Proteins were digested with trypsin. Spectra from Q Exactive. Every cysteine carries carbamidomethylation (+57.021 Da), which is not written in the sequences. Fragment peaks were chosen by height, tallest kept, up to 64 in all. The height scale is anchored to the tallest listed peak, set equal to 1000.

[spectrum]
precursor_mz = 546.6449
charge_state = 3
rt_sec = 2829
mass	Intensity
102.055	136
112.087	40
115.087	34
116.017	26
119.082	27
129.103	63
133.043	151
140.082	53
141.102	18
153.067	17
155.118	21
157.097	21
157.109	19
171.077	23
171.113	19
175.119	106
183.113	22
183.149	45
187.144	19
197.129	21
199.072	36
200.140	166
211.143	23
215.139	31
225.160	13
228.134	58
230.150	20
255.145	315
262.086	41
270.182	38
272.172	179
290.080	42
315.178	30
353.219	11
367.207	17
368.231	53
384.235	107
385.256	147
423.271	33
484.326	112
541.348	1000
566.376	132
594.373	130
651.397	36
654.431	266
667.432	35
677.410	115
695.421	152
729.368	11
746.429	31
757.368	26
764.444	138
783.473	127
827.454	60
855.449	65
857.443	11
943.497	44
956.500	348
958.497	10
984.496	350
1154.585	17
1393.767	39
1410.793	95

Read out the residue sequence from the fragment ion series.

At charge 3+, a precursor m/z of 546.6449 gives a neutral mass of 1636.913 Da.

y series, read from the C-terminus, beginning at water plus a proton (19.018):
y1 175.119: +156.101 = R
y2 272.172: +97.053 = P
y3 385.256: +113.084 = L/I
y4 484.326: +99.070 = V
y5 541.348: +57.022 = G
y6 654.431: +113.083 = L/I
y7 783.473: +129.042 = E
y8 943.497: +160.024 = C(+57.02)
y 1410.793: +467.296 = a stretch of undetermined residues
Mass difference, last y ion to MH+: 227.13 = a gap that may be A + R, or L/I + N, or Q + V (this step gives no order)

Reading the b ions from the N-terminus, with a proton (1.007) as the start:
b2 228.134: +227.127 = a gap that may be A + R, or L/I + N, or Q + V (this step gives no order)
b3 384.235: +156.101 = R
b5 594.373: +210.138 = a gap that may be L/I + P (this step gives no order)
b6 695.421: +101.048 = T
b7 855.449: +160.028 = C(+57.02)
b8 984.496: +129.047 = E

These singly charged ions give only part of the sequence: {227.127}R{210.138}TCELGVLPR. Any L could be I.

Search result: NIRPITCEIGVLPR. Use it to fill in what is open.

227.127 = NI (calculated 227.127)
210.138 = PI (calculated 210.137)
The whole peptide comes to 1636.908 Da, against 1636.913 measured.

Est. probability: 0.99
Ions assigned:
102.055: imm(E)
112.087: imm(R-NH3)
129.103: GV-CO internal
133.043: imm(C(cam))
157.097: GV internal
157.109: y1-H2O
171.113: IG internal
175.119: y1
183.149: PI-CO internal
187.144: IT-CO internal
197.129: IT-H2O internal
200.140: a2
211.143: PI internal
215.139: IT internal
228.134: b2
255.145: y2-NH3
262.086: TC internal
270.182: IGV internal
272.172: y2
290.080: CE internal
367.207: b3-NH3
368.231: y3-NH3
384.235: b3
385.256: y3
484.326: y4
541.348: y5
566.376: a5
594.373: b5
654.431: y6
677.410: b6-H2O
695.421: b6
783.473: y7
827.454: a7
855.449: b7
943.497: y8
956.500: a8
984.496: b8
1393.767: y12-NH3
1410.793: y12